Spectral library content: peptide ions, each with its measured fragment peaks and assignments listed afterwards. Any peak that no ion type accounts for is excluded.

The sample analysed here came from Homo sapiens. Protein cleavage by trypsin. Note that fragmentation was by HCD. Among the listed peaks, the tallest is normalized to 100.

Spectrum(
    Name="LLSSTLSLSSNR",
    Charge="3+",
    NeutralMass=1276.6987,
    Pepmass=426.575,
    peak_mz=[463.228,199.182,663.346,645.333,173.129,576.316,175.120,201.124,227.177,376.198,558.303,445.217,187.145,776.424,272.136,358.184,758.420,314.210,289.163,215.140,484.278,389.208,158.093,296.198,197.130],
    h=[100,75,68,39,38,33,28,24,21,19,19,17,16,13,12,11,7,6,6,5,5,3,3,3,3],
    assignment=["y4","a2","y6","y6-H2O","internal-LS-CO","y5","y1","internal-LS","b2","y3","y5-H2O","y4-H2O","internal-TL-CO","y7","y2-NH3","y3-H2O","y7-H2O","b3","y2","internal-TL","b5-H2O","internal-LSST","y1-NH3","b3-H2O","internal-TL-H2O"]
)
Probability correct: 99%

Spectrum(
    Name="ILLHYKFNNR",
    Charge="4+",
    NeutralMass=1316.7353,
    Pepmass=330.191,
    peak_mz=[550.273,110.072,678.367,841.429,199.180,301.129,251.150,273.134,489.748,403.205,120.081,326.834,289.161,175.119,421.220,386.180,292.164,136.076,272.135,414.214,223.155,227.175,364.233,824.403,339.688,533.246,661.343,546.791,546.288,429.226,275.639,481.236,112.087,158.092],
    h=[100,86,73,66,64,56,50,48,41,39,27,25,24,22,17,14,14,13,11,11,10,10,9,8,8,7,4,4,4,3,3,2,2,2],
    assignment=["y4","immonium H","y5","y6","a2","internal-HY","internal-LH","internal-HY-CO","y7²⁺","y3","immonium F","y7³⁺","y2","y1","y6²⁺","y3-NH3","internal-YK","immonium Y","y2-NH3","internal-LHY","internal-LH-CO","b2","internal-LLH","y6-NH3","y5²⁺","y4-NH3","y5-NH3","y8²⁺ M+1","y8²⁺","internal-HYK","y4²⁺","y7-NH3²⁺","immonium R-NH3","y1-NH3"]
)
Probability correct: 99%

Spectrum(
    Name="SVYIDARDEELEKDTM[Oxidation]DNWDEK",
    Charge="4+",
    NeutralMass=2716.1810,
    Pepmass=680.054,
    peak_mz=[159.113,844.368,136.076,187.108,752.319,276.156,790.013,713.977,258.145,129.103,1169.443,691.301,147.113,1054.414,350.171,990.410,649.275,391.183,806.333,130.086,770.329,953.363,577.263,617.274,1070.967],
    h=[100,75,29,24,21,18,17,17,16,16,10,8,7,7,6,6,6,5,4,4,3,3,3,3,2],
    assignment=["a2","y20³⁺","immonium Y","b2","y18³⁺","y2","y19³⁺","y17³⁺","y2-H2O","y1-H2O","y9","y5","y1","y8","b3","y8-CH4SO","y10²⁺","y3","y6","y1-NH3","y12²⁺","y7","y4","y10-CH4SO²⁺","b18²⁺"]
)
Probability correct: 99%

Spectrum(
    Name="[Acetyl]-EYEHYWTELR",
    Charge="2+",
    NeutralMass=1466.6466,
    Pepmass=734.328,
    peak_mz=[867.434,704.372,1004.490,136.075,601.225,288.203,502.751,110.071,335.124,648.802,518.291,764.287,175.118,573.229,1133.533,725.322,293.111,430.172,567.274,249.098,301.131,273.133,558.261,267.106,158.091],
    h=[100,69,50,48,43,42,35,34,22,21,19,19,17,16,13,13,13,11,6,5,4,4,4,3,2],
    assignment=["y6","y5","y7","immonium Y","b4","y2","y7²⁺","immonium H","b2","y9²⁺","y4","b5","y1","a4","y8","prec-H2O²⁺","internal-YE","internal-YEH","y8²⁺","internal-EH-H2O","internal-HY","internal-HY-CO","y8-H2O²⁺","internal-EH","y1-NH3"]
)
Probability correct: 99%

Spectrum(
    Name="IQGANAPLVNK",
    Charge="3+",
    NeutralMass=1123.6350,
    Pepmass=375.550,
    peak_mz=[261.155,570.359,285.683,360.223,129.102,473.306,147.112,242.149,484.248,299.170,467.223,370.206,244.129,130.086,243.107,555.285,314.144,538.260,310.213,257.123,371.167,342.214,225.121],
    h=[100,95,89,83,78,72,50,47,38,35,33,30,26,24,22,22,18,14,14,14,14,8,7],
    assignment=["y2","y5","y5²⁺","y3","y1-H2O","y4","y1","b2","b5","b3","b5-NH3","b4","y2-NH3","y1-NH3","internal-GAN","b6","internal-GANA","b6-NH3","internal-PLV","internal-QGA","internal-QGAN","y3-H2O","b2-NH3"]
)
Probability correct: 99%